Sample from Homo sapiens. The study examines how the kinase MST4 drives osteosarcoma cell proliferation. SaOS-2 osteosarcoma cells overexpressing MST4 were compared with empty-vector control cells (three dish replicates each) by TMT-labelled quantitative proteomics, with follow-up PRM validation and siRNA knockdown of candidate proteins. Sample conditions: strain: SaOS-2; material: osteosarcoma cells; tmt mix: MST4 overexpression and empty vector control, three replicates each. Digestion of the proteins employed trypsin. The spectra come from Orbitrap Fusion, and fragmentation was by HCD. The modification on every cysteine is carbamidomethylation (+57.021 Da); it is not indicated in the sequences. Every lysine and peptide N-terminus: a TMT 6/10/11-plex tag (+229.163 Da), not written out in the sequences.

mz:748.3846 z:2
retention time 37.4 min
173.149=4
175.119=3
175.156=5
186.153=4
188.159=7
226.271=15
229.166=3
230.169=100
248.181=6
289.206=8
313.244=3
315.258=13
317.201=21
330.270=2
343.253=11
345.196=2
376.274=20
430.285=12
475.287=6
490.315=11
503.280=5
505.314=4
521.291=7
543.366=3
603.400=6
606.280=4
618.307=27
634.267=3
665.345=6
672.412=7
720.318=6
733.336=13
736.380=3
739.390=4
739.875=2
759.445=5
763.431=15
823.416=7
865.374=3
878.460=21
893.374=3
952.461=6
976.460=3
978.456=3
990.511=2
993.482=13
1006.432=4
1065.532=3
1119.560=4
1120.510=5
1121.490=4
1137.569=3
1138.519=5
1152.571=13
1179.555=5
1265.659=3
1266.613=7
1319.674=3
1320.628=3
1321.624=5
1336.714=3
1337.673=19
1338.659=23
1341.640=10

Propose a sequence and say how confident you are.
SWN(+0.98)DCLNK
Certainty: 99%

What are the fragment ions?
230.169 intact tag | 289.206 a1 | 317.201 b1 | 376.274 y1 | 475.287 a2 | 490.315 y2 | 503.280 b2 | 603.400 y3 | 618.307 b3 | 733.336 b4 | 739.875 parent-NH3^2 | 763.431 y4 | 865.374 a5 | 878.460 y5 | 893.374 b5 | 976.460 y6-NH3 | 978.456 a6 | 993.482 y6 | 1006.432 b6 | 1179.555 y7

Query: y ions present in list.
y1, y2, y3, y4, y5, y6 and y7.

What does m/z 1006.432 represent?
The ion at m/z 1006.432 is b6, corresponding to the first 6 residues (SWNDCL), charge 1+.

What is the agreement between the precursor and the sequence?
Theory gives m/z 748.3844; the error is then +0.3 ppm.

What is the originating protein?
FACT complex subunit SPT16 (SUPT16H, Q9Y5B9), residues 149 to 156.